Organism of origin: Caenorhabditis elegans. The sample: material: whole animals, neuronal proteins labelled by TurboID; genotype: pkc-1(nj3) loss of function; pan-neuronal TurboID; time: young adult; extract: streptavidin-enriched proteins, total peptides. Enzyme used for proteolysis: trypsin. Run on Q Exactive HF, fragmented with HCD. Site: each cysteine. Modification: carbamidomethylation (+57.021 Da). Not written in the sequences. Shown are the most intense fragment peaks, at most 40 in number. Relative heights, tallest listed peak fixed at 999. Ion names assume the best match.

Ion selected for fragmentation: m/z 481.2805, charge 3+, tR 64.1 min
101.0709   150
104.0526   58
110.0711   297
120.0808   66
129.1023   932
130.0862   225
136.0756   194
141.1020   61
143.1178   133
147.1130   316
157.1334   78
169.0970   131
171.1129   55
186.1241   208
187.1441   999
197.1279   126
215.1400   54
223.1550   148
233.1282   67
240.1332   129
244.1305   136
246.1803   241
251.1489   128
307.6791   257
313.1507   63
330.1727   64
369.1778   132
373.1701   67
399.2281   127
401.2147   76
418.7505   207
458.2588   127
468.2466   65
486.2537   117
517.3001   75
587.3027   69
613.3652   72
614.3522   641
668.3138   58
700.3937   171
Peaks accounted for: y1-H2O 129.1023, y1-NH3 130.0862, internal-PA-CO 141.1020, y1 147.1130, internal-PA 169.0970, a2 187.1441, b2-H2O 197.1279, b2 215.1400, internal-PAA 240.1332, internal-DK 244.1305, y2 246.1803, y6²⁺ 307.6791, internal-PAAE 369.1778, internal-DKE 373.1701, b4 458.2588, internal-PAAEV 468.2466, internal-IDKE 486.2537, y5 517.3001, b5 587.3027, y6 614.3522, b6 700.3937
Possible sequences: {"TIDKEIKPAAEVK": 0.99}
Formula: C64H112N16O21
Protein match: Nuclear Pore complex Protein (npp-9, Q86G90)
Location: 421-433
Organism: Caenorhabditis elegans
Precursor neutral mass: 1440.820 Da
Residues the ladder does not order: T1-I2, D3-K4, A9-E11